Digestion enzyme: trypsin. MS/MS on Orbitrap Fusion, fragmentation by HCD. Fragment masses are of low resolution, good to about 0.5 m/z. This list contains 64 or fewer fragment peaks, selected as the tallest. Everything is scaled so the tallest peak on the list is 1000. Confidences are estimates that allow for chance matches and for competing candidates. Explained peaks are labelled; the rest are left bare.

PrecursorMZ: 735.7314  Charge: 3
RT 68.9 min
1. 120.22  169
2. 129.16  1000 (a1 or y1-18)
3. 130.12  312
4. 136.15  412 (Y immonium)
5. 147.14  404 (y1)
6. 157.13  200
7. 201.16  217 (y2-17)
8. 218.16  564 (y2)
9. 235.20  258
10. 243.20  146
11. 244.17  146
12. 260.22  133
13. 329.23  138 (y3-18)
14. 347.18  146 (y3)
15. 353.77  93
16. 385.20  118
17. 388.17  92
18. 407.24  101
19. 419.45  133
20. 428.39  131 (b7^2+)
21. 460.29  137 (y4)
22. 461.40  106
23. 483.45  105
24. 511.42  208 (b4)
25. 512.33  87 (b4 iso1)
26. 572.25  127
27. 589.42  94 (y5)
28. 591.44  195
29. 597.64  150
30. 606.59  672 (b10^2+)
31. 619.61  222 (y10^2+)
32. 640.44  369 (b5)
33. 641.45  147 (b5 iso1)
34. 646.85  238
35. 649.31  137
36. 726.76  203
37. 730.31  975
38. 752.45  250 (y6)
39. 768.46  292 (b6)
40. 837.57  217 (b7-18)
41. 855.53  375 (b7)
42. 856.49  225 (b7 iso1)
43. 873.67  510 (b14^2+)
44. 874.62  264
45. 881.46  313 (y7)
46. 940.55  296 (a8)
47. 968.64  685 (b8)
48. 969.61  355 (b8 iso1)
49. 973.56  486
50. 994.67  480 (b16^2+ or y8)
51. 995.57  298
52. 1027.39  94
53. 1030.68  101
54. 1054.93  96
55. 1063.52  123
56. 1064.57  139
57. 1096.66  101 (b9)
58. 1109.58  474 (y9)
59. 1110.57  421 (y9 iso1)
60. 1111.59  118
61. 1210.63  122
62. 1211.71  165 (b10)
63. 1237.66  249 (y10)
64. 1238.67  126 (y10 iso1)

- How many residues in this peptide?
  It has 18 residues.

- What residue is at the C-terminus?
  K, lysine.

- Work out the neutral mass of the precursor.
  2204.172 Da; that is (m/z − 1.00728) times 3.

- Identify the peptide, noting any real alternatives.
  RQLLEQSLKDLEYELEAK
Posterior probability: 99%

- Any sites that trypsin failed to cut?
  2 missed, following R1 and K9.

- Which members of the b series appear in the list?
  b4, b5, b6, b7, b8, b9, b10 and b14.